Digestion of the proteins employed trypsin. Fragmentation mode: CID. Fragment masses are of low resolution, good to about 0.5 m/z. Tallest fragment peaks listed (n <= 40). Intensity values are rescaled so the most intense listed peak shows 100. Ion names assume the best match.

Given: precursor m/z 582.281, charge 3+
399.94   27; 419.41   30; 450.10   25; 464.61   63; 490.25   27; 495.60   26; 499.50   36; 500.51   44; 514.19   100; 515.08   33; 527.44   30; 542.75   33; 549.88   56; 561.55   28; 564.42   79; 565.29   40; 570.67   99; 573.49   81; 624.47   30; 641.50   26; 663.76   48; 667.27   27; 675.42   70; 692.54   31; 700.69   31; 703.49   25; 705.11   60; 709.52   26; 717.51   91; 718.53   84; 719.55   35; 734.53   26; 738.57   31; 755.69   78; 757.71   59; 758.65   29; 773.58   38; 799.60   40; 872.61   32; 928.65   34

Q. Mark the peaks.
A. 419.41 = y3 +FSR[+10.0083], 490.25 = y4 +A, 675.42 = y6 +GQ, 773.58 = y14++, 499.50 = b5, 641.50 = b7 +AA, 755.69 = b8 +N, 564.42 = b11++ +WEG

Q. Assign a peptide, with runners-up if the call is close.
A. AQGEIAANWEGQAFSR[+10.0083]
Assignment confidence: almost certain